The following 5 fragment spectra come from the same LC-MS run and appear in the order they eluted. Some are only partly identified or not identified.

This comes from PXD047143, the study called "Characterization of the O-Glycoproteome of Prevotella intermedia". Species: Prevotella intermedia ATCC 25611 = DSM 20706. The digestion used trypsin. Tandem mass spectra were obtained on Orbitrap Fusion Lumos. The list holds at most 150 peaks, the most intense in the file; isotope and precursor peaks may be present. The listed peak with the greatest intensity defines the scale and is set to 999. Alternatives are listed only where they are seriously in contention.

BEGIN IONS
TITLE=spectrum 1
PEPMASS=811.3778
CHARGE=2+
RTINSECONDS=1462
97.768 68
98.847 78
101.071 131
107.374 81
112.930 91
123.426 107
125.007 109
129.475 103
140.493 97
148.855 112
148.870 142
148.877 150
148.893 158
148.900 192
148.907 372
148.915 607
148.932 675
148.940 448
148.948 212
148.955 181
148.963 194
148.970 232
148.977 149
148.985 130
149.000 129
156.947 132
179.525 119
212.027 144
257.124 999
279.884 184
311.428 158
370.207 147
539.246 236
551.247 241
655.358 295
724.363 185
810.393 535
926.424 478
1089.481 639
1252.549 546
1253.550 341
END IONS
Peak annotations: 101.07: a2; 257.12: b3; 370.21: b4; 539.25: y4; 724.36: y6; 926.42: y8; 1089.48: y9; 1252.55: y10; 1253.55: y10 13C
Call: AGQIYYDSGKDYNK
Assignment confidence: fairly high, 90%
Modified residues: none; Backbone bonds with an ion: 6 of 13; Measured neutral mass: 1620.741 Da

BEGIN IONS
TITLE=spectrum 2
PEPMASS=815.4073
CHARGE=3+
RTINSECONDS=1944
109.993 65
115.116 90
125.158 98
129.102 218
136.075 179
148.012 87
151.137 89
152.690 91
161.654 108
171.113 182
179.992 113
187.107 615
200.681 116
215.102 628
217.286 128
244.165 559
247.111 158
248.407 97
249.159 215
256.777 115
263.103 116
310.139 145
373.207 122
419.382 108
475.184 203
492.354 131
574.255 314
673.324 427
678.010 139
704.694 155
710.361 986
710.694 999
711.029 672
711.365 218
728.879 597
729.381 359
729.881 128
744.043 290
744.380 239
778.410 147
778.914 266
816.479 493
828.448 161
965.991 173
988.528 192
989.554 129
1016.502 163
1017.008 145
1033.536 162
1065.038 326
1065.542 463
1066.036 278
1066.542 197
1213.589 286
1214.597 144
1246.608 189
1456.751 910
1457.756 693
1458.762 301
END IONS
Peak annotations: 129.10: y1-H2O; 187.11: y3++; 215.10: b2; 244.17: y2; 247.11: int. M(ox)V; 373.21: y3; 475.18: int. PTEM(ox); 574.26: int. PTEM(ox)V; 673.32: int. PTEM(ox)VV; 710.36: y18+++; 710.69: y18+++ 13C; 711.03: y18+++ 13C2; 711.37: y18+++ 13C3; 728.88: y12++; 729.38: y12++ 13C; 729.88: y12++ 13C2; 744.04: y19+++; 744.38: y19+++ 13C; 778.41: y13++; 778.91: y13++ 13C; 965.99: y16++; 988.53: y8; 1016.50: y17++; 1017.01: y17++ 13C; 1065.04: y18++; 1065.54: y18++ 13C; 1066.04: y18++ 13C2; 1066.54: y18++ 13C3; 1246.61: y10; 1456.75: y12; 1457.76: y12 13C; 1458.76: y12 13C2
Call: DVTPTEM(ox)VVPIEETEKKEEPK
Assignment confidence: high, 99%
Modified residues: oxidation on M7; Backbone bonds with an ion: 10 of 20; Measured neutral mass: 2443.200 Da

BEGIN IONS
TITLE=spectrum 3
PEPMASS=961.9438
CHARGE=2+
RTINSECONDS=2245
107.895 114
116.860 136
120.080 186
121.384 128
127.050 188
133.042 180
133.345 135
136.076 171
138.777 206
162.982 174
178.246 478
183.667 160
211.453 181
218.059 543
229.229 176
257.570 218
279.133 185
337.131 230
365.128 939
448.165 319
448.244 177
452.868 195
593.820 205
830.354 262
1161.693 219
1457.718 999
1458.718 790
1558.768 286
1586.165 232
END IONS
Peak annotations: 120.08: imm(F); 133.04: a1; 136.08: imm(Y); 218.06: b2; 337.13: a3; 365.13: b3; 448.17: b4-H2O; 1457.72: y12; 1458.72: y12 13C; 1558.77: y13
Call: C(cam)GFTPTYDELEATYKK
Assignment confidence: low, 60%
Measured neutral mass: 1921.873 Da

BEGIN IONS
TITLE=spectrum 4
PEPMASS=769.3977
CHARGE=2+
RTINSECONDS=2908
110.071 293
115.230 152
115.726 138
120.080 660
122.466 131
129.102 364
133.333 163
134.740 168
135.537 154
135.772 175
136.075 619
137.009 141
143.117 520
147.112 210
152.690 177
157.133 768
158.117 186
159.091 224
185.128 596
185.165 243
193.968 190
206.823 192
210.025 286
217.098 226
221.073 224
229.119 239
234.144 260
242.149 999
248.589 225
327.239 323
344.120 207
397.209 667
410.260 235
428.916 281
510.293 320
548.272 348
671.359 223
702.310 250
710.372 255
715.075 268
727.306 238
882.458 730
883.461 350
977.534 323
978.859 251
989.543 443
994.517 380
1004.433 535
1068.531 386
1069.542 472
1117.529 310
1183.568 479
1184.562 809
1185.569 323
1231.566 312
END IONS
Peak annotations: 129.10: y1-H2O; 136.08: imm(Y); 147.11: y1; 157.13: a2; 159.09: imm(W); 185.13: b2; 234.14: y2; 242.15: b3; 397.21: y3; 510.29: y4; 710.37: y6; 882.46: y8; 883.46: y8 13C; 1068.53: y9; 1069.54: y9 13C; 1183.57: y10
Call: ALGIDWTAEAIYSK
Assignment confidence: high, 99%
Modified residues: none; Backbone bonds with an ion: 10 of 13; Measured neutral mass: 1536.781 Da

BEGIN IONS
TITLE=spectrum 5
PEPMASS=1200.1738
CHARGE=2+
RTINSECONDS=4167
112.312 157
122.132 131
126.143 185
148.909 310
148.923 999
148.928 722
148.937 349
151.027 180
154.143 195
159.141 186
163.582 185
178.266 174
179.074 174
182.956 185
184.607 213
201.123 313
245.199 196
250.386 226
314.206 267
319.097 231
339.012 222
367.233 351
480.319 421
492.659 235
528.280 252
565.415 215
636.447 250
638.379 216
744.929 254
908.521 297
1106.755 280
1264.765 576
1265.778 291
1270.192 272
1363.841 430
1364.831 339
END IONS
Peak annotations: 201.12: b2; 314.21: b3; 1264.77: y11; 1265.78: y11 13C; 1363.84: y12
Call: TVLYTAC(cam)NIVPAVVIWELLPK
Assignment confidence: low, 60%
Measured neutral mass: 2398.333 Da